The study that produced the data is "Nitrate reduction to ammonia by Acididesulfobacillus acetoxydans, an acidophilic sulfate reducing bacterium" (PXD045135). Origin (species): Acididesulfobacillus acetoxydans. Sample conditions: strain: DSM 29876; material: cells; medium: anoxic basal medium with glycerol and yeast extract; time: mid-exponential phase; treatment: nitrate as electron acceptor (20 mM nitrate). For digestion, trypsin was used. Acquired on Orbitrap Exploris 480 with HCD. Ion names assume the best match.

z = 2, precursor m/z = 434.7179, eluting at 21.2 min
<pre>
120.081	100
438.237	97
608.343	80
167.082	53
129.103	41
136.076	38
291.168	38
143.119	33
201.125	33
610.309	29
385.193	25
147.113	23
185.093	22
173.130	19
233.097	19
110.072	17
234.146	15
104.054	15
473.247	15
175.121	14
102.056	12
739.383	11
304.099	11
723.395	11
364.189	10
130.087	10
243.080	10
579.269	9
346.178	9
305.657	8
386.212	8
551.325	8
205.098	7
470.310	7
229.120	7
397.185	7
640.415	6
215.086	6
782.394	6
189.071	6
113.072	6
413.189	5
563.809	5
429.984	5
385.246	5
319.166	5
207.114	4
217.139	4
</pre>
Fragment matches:
147.113  y(1)
234.146  y(2)
291.168  y(3)
438.237  y(4)
551.325  y(5)
608.343  y(6)
739.383  y(7)
129.103  y(1)-H2O
130.087  y(1)-NH3
243.080  b(2)-H2O
413.189  b(4)-H2O
102.056  a(1)
233.097  a(2)
189.071  int. MG
205.098  int. FG
104.054  imm. M
120.081  imm. F
Top hit: EMGIFGSK
Estimated probability: 0.99
Elemental formula: C38H61N9O12S | Share of listed intensity explained: 53% | Cleavages seen: 7 of 7 | From protein: Macro domain protein (DEACI_0411, A0A8S0Y1V8) | Residues: 4-11 | Measured neutral mass: 867.421 Da | Residues the ladder does not order: none